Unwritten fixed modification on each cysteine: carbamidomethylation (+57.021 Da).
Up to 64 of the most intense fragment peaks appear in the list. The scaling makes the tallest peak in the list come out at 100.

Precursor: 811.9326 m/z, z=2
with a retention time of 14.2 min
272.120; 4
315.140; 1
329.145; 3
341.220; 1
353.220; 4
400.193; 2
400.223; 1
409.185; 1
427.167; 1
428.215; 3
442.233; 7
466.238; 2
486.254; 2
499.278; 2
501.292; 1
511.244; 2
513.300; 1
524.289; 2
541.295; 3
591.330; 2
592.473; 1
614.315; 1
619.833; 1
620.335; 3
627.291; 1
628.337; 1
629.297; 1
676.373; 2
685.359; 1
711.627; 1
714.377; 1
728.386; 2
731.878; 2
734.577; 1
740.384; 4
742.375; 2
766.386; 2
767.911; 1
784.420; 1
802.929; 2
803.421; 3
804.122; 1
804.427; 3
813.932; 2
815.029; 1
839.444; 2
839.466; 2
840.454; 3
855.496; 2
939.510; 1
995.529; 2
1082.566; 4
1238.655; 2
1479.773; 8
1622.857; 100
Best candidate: AAEIGVSGVVLSNHGGR [99%]
PTMs: none | Molecular formula: C68H115N23O23 | Calculated monoisotopic mass: 1621.8536 Da | Mass error: -1.8 ppm | Explained intensity: 69% | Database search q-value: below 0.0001
Fragment matches:
272.120; 4 (b3+)
315.140; 1 (unknown)
329.145; 3 (unknown)
341.220; 1 (unknown)
353.220; 4 (unknown)
400.193; 2 (unknown)
400.223; 1 (unknown)
409.185; 1 (unknown)
427.167; 1 (unknown)
428.215; 3 (unknown)
442.233; 7 (b5+)
466.238; 2 (unknown)
486.254; 2 (unknown)
499.278; 2 (unknown)
501.292; 1 (unknown)
511.244; 2 (unknown)
513.300; 1 (a6+)
524.289; 2 (unknown)
541.295; 3 (b6+)
591.330; 2 (y12++)
592.473; 1 (unknown)
614.315; 1 (unknown)
619.833; 1 (y13++)
620.335; 3 (unknown)
627.291; 1 (y6+)
628.337; 1 (b7+)
629.297; 1 (unknown)
676.373; 2 (y14++)
685.359; 1 (b8+)
711.627; 1 (unknown)
714.377; 1 (unknown)
728.386; 2 (unknown)
731.878; 2 (y15-H2O++)
734.577; 1 (unknown)
740.384; 4 (y7+)
742.375; 2 (unknown)
766.386; 2 (unknown)
767.911; 1 (y16-NH3++)
784.420; 1 (b9+)
802.929; 2 (parent-H2O++)
803.421; 3 (parent-NH3++)
804.122; 1 (unknown)
804.427; 3 (unknown)
813.932; 2 (unknown)
815.029; 1 (unknown)
839.444; 2 (y8+)
839.466; 2 (unknown)
840.454; 3 (unknown)
855.496; 2 (unknown)
939.510; 1 (unknown)
995.529; 2 (y10+)
1082.566; 4 (y11+)
1238.655; 2 (y13+)
1479.773; 8 (unknown)
1622.857; 100 (parent+)

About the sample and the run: The biological source of the sample is Saccharomyces cerevisiae. Sample conditions: strain: BY4741; material: isolated vacuoles; genotype: vps35 deletion; time: stationary phase. The peptides result from digestion with trypsin. Tandem mass spectra were obtained on timsTOF Pro.